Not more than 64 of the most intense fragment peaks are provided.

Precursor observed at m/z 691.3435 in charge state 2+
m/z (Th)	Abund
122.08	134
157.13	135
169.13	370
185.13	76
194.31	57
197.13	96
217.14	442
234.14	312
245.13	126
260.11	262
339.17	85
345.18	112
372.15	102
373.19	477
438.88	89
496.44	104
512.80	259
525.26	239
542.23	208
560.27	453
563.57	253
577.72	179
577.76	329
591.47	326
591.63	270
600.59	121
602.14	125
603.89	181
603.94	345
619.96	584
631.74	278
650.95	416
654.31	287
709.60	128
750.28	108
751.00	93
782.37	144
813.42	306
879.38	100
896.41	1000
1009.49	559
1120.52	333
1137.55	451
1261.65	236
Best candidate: LMQINQEYQSK, probability 0.99
Mods: none; Elemental formula: C59H96N16O20S; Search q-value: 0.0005; From protein: MORN repeat-containing protein (SS50377_15451, V6LV71); Residues: 727-737; Taxon: Spironucleus salmonicida; Residues whose order the peaks leave open: L1-M2, Y8-Q9, S10-K11
Ions assigned: 896.41 (y7), 1009.49 (y8), 373.19 (b3), 560.27 (y9-18^2), 1137.55 (y9), 217.14 (a2), 1120.52 (y9-17), 234.14 (y2), 654.31 (y5), 260.11 (internal-MQ), 525.26 (y4), 782.37 (y6), 245.13 (b2), 345.18 (y3-17), 372.15 (internal-NQE), 879.38 (y7-17)

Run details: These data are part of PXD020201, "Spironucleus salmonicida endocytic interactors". The origin of the sample is Spironucleus salmonicida. Sample details: extract: native anti-HA co-immunoprecipitation eluate. Protein digestion was performed with trypsin. Which instrument? Orbitrap Fusion Lumos.